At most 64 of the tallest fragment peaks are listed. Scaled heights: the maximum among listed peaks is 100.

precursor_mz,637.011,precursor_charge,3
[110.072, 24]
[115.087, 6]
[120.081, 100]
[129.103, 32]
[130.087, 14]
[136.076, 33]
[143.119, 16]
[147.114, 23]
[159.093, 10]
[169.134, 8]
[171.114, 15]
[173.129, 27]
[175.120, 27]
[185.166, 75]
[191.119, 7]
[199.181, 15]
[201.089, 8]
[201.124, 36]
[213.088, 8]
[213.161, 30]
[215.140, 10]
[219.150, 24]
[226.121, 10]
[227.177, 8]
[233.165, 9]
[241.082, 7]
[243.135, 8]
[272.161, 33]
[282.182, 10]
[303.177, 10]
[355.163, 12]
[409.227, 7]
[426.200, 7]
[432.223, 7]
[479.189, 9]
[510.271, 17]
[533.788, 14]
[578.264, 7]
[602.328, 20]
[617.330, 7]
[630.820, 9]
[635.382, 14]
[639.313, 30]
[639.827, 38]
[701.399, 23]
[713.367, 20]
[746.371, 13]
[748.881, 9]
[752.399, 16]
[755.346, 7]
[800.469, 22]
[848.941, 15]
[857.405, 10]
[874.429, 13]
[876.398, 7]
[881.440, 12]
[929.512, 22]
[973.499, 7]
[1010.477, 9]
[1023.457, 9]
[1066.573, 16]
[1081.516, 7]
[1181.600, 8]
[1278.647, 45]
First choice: VLSLAFPDHEVVGIEGAR (prob. 0.99)
Mods: none; Theoretical neutral mass: 1908.0105 Da; Intensity explained: 60%
Explained peaks:
[110.072, 24] immonium H
[115.087, 6] none
[120.081, 100] immonium F
[129.103, 32] none
[130.087, 14] none
[136.076, 33] none
[143.119, 16] none
[147.114, 23] none
[159.093, 10] none
[169.134, 8] none
[171.114, 15] none
[173.129, 27] internal LS-CO
[175.120, 27] y1
[185.166, 75] a2
[191.119, 7] none
[199.181, 15] none
[201.089, 8] none
[201.124, 36] internal LS
[213.088, 8] internal PD
[213.161, 30] b2
[215.140, 10] internal IE-CO
[219.150, 24] none
[226.121, 10] none
[227.177, 8] none
[233.165, 9] none
[241.082, 7] none
[243.135, 8] internal IE
[272.161, 33] internal SLA
[282.182, 10] b3-H2O
[303.177, 10] y3
[355.163, 12] none
[409.227, 7] none
[426.200, 7] none
[432.223, 7] y4
[479.189, 9] internal PDHE
[510.271, 17] none
[533.788, 14] y10^2
[578.264, 7] internal PDHEV
[602.328, 20] y6
[617.330, 7] none
[630.820, 9] y12-H2O^2
[635.382, 14] none
[639.313, 30] none
[639.827, 38] y12^2
[701.399, 23] y7
[713.367, 20] y13^2
[746.371, 13] none
[748.881, 9] y14^2
[752.399, 16] none
[755.346, 7] none
[800.469, 22] y8
[848.941, 15] y16^2
[857.405, 10] none
[874.429, 13] none
[876.398, 7] none
[881.440, 12] none
[929.512, 22] y9
[973.499, 7] none
[1010.477, 9] none
[1023.457, 9] none
[1066.573, 16] y10
[1081.516, 7] none
[1181.600, 8] y11
[1278.647, 45] y12
Probable second peptide in the scan: VAETPQEAAEEIETYAR [z=3] - b2 171.114, y4 510.271, y5 639.313, y6 752.399, y7 881.440, y9 1081.516

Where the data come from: Enzymatic digestion was performed using trypsin. Spectra were acquired by HCD fragmentation.